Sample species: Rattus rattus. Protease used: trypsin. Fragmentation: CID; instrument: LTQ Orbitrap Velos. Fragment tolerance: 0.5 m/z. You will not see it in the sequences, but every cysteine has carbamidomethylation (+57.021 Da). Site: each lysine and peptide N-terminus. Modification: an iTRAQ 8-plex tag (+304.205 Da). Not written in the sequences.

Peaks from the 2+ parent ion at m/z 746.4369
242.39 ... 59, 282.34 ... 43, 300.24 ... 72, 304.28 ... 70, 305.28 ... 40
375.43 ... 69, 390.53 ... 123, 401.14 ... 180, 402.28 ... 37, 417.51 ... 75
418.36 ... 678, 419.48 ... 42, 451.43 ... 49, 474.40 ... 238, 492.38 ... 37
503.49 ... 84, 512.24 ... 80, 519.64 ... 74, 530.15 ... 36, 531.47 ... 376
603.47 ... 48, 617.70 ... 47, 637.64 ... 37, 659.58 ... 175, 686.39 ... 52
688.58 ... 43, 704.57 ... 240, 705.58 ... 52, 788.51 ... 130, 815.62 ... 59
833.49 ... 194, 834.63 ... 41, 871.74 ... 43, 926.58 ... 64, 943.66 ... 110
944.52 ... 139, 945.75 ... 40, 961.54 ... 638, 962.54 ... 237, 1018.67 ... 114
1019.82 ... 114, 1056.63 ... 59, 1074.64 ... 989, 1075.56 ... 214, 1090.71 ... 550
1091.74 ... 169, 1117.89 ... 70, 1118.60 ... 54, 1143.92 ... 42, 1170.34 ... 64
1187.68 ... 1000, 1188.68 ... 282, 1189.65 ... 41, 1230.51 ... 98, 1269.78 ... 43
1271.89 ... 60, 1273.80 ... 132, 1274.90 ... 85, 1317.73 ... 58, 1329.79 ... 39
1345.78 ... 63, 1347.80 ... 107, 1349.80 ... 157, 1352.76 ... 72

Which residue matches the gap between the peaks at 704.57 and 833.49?
The two peaks differ by 128.92; this matches glutamate (E), residue mass 129.04.

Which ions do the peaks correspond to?
375.43 is y3+, 474.40 is y4+, 603.47 is y5+, 704.57 is y6+, 833.49 is y7+, 417.51 is y7++, 961.54 is y8+, 1074.64 is y9+, 418.36 is b1+, 531.47 is b2+, 659.58 is b3+, 788.51 is b4+, 1018.67 is b6+, 1317.73 is b9+, 686.39 is y6-H2O+, 815.62 is y7-H2O+, 944.52 is y8-NH3+, 1056.63 is y9-H2O+, 503.49 is a2+, 419.48 is b1+ isotope, 705.58 is y6+ isotope, 834.63 is y7+ isotope, 962.54 is y8+ isotope, 1075.56 is y9+ isotope

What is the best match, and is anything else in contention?
LIQETEVISR
Reliability: 99%
Competing matches: none

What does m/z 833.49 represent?
Ion: y7+. m/z: 833.49. Corresponds to the last 7 residues (ETEVISR), charge 1+.

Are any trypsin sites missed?
None were missed.